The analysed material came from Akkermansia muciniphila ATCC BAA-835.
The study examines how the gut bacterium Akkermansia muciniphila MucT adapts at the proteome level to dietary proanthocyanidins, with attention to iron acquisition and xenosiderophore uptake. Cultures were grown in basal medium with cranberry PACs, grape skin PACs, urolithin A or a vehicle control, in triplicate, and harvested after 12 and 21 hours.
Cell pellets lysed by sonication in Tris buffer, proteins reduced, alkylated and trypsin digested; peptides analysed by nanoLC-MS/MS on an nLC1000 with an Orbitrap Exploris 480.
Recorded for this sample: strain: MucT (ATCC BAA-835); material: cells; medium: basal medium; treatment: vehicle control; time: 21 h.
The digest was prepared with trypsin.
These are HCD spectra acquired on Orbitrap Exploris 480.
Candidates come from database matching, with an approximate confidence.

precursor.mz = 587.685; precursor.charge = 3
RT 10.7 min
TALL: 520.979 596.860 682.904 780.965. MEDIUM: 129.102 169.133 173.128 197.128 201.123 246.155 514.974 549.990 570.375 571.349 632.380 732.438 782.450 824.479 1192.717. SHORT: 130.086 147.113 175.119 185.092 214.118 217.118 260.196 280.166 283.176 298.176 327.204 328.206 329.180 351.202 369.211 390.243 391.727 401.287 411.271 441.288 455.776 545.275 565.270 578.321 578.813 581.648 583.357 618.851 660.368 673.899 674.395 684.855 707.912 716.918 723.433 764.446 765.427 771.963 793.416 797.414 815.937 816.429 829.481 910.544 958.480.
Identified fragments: 147.113 -> y(1) +K, 570.375 -> y(5), 782.450 -> y(7) +PD, 391.727 -> y(7)^2, 910.544 -> y(8) +K, 455.776 -> y(8)^2, 1192.717 -> y(11) +PGK, 596.860 -> y(11)^2, 632.380 -> y(12)^2 +A, 682.904 -> y(13)^2 +T, 732.438 -> y(14)^2 +V, 780.965 -> y(15)^2 +P, 520.979 -> y(15)^3, 824.479 -> y(16)^2 +S, 549.990 -> y(16)^3, 201.123 -> b(2) +IS, 298.176 -> b(3) +P, 674.395 -> b(13)^2, 129.102 -> y(1)-H2O, 130.086 -> y(1)-NH3, 764.446 -> y(7)-H2O, 765.427 -> y(7)-NH3, 673.899 -> y(13)-H2O^2, 723.433 -> y(14)-H2O^2, 771.963 -> y(15)-H2O^2, 280.166 -> b(3)-H2O, 173.128 -> a(2), 169.133 -> internal PV-CO, 185.092 -> internal SP, 197.128 -> internal PV, 283.176 -> internal PGK, 369.211 -> internal PVTA, 411.271 -> internal PGKK
Match: ISPVTAPGKKPDRPAVK (0.99)
Modified residues: none; Molecular formula: C79H137N23O22; Calculated mass: 1760.0309 Da; Share of listed intensity explained: 80%; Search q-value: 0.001; From protein: Polysaccharide deacetylase (Amuc_1500, B2UL49); Taxon: Akkermansia muciniphila; Precursor neutral mass: 1760.033 Da; Peptide ends: one end was not made by the enzyme